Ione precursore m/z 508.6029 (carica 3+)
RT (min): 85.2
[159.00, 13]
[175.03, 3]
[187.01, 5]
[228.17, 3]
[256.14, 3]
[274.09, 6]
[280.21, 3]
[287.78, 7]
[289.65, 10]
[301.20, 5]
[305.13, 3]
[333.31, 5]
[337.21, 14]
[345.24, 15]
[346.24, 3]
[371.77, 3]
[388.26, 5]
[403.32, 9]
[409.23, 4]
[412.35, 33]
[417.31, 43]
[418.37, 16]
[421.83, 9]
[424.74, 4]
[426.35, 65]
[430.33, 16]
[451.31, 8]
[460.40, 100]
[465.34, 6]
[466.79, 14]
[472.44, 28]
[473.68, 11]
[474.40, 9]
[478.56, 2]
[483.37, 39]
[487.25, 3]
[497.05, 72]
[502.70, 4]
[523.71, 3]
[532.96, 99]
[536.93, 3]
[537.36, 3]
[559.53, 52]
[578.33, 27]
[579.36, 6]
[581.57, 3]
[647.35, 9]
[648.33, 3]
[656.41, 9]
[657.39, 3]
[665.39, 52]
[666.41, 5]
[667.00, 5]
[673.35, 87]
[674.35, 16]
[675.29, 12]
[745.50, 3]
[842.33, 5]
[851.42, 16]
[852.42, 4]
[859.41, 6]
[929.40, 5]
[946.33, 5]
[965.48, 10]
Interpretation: [TMTpro]-IC[Carbamidomethyl]SWNVDGLR (confidence 0.99)
PTMs: a TMTpro tag on the N-terminus and carbamidomethylation on C2
Elemental formula: C60[13C]7H107N17[15N]2O19S
Monoisotopic mass: 1522.7887 Da
Matched intensity: 58%
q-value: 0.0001
Source protein: DNA repair nuclease/redox regulator APEX1 (Apex1, P28352)
Precursor neutral mass: 1522.787 Da
Matched peaks: Imm-W at 159.00, y1 at 175.03, y5++ at 280.21, b2++ at 289.65, y6++ at 337.21, y3 at 345.24, b4++ at 426.35, y7++ at 430.33, y4 at 460.40, b5++ at 483.37, b6++ at 532.96, b2 at 578.33, b2 isotope at 579.36, b3-H2O at 647.35, b3-H2O isotope at 648.33, b3 at 665.39, y6 at 673.35, y6 isotope at 674.35, b4 at 851.42, b4 isotope at 852.42, y7 at 859.41, b5 at 965.48

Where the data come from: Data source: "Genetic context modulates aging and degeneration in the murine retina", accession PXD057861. The biological material was derived from Mus musculus. Experimental condition: material: retina; mixed conditions: nine mouse strains at 4, 12 and 18 months, both sexes, plus pooled carrier channel. Protease: trypsin. Acquisition: CID on Orbitrap Eclipse. Fragment masses are of low resolution, good to about 0.5 m/z.